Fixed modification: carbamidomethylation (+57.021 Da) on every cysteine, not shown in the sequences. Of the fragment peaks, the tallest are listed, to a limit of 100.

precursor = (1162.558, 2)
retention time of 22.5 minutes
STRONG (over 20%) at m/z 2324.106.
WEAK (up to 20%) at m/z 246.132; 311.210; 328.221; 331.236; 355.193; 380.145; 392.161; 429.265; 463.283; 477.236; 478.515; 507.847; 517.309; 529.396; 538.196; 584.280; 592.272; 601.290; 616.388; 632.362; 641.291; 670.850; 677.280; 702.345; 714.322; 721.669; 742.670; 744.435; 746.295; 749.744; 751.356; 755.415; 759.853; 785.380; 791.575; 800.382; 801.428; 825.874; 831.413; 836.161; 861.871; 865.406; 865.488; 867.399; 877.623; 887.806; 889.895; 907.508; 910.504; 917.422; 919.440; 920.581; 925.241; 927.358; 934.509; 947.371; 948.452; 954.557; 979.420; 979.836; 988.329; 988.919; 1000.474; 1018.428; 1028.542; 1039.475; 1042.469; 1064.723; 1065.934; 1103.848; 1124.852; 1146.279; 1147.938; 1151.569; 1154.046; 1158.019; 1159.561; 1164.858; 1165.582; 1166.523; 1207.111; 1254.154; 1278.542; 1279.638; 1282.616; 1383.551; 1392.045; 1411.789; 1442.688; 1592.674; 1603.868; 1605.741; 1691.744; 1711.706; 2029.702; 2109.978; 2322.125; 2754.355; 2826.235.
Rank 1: TLLYNNYYQDEYQVWLAK
Reliability: secure, 99%
Next best: n/a
Modified residues: none; Formula: C110H154N24O32; Explained intensity: 47%; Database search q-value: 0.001; Protein: F420H2:quinone oxidoreductase chain L (nuoL, Q9HRL3); Protein's organism: Halobacterium salinarum; Precursor neutral mass: 2323.101 Da; Residues whose order the peaks leave open: T1-L2, D10-E11, L16-K18
Marked peaks: 328.221 is b3; 331.236 is y3; 517.309 is y4; 616.388 is y5; 702.345 is b6-NH3; 744.435 is y6; 865.406 is b7-NH3; 907.508 is y7; 917.422 is y14^2; 1151.569 is y9; 1154.046 is parent-NH3^2; 1279.638 is y10; 1442.688 is y11; 1605.741 is y12; 1691.744 is b13-NH3; 2109.978 is y16; 2324.106 is parent

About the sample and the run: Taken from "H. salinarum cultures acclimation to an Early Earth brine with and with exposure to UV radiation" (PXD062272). Source organism: Halobacterium salinarum NRC-1. Recorded for this sample: strain: NRC-1; material: cell envelope extract; extract: cell envelope proteins, tryptic digest. The protease here was trypsin. The mass spectrometer was maXis.